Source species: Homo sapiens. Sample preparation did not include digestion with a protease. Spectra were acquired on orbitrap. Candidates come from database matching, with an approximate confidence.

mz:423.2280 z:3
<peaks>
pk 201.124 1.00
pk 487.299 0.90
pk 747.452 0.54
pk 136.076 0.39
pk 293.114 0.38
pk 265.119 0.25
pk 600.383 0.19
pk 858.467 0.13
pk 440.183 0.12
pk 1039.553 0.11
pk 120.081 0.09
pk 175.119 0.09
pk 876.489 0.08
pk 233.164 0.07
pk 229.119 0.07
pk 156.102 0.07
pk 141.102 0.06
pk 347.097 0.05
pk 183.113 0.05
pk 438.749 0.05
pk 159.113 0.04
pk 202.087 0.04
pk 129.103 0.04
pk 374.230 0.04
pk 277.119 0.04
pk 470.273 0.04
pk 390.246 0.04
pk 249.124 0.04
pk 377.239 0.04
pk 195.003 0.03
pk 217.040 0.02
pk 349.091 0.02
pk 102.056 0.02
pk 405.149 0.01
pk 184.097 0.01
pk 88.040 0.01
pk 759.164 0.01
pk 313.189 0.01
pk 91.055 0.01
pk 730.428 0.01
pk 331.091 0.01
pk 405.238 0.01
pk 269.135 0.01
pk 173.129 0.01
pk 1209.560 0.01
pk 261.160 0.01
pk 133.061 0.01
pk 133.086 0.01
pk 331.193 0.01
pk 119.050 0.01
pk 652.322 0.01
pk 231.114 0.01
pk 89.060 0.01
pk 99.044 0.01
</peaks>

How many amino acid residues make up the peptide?
10 residues.

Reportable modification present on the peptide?
No, there is none to report.

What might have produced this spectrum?
1) DIYEFLPSKR, 99%

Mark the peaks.
175.119 (y1); 390.246 (y3); 487.299 (y4); 600.383 (y5); 747.452 (y6); 374.230 (y6++); 876.489 (y7); 438.749 (y7++); 1039.553 (y8); 229.119 (b2); 470.273 (y4-NH3); 730.428 (y6-NH3); 88.040 (a1); 201.124 (a2); 233.164 (internal-FL-CO); 249.124 (internal-EF-CO); 261.160 (internal-FL); 265.119 (internal-YE-CO); 277.119 (internal-EF); 293.114 (internal-YE); 313.189 (internal-PSK); 440.183 (internal-YEF); 102.056 (E immonium); 120.081 (F immonium); 136.076 (Y immonium)

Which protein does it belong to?
Beta-galactoside alpha-2,6-sialyltransferase 1 (ST6GAL1, P15907), residues 339 to 348.